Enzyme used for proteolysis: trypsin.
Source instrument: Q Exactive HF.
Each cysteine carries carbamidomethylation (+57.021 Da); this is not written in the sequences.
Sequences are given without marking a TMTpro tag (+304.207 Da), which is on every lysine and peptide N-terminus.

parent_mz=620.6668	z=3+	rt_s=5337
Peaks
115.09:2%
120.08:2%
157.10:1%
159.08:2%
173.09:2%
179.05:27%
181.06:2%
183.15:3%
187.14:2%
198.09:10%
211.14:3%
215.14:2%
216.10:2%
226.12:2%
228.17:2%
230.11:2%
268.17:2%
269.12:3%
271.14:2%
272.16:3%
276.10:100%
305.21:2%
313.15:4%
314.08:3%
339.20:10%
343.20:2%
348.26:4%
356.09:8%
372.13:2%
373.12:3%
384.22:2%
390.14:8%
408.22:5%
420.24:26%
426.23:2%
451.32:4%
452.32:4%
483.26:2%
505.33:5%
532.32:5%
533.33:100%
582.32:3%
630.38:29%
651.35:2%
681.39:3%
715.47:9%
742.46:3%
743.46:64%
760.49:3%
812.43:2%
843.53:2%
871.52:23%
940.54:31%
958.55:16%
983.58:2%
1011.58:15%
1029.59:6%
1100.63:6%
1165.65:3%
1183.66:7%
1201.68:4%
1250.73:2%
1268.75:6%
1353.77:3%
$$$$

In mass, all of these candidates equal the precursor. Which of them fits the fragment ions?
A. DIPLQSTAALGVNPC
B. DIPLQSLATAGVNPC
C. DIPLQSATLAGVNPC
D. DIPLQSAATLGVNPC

(D)
Matched fragment ions of the b and y series: 10 for A, 9 for B, 10 for C and 12 for D.

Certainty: secure
Interpreted peaks: 533.33: b2; 276.10: y2; 743.46: b4; 940.54: b6-H2O; 630.38: b3; 179.05: y1; 420.24: b1; 871.52: b5; 958.55: b6; 1011.58: b7-H2O; 198.09: int(QS-H2O); 339.20: int(PLQ); 715.47: a4; 390.14: y3; 1183.66: b9-H2O; 1029.59: b7; 1100.63: b8; 505.33: a2; 1201.68: b9; 183.15: int(IP-CO); 373.12: y3-NH3; 211.14: int(IP); 1353.77: b11-H2O; 272.16: int(TLG); 426.23: int(PLQS); 159.08: int(SA); 216.10: int(QS); 187.14: int(TL-CO); 305.21: cleaved tag; 173.09: int(AT); 343.20: int(ATLG); 271.14: int(GVN); 215.14: int(TL); 372.13: y3-H2O; 384.22: int(LGVN); 843.53: a5; 230.11: int(SAA); 157.10: int(GV)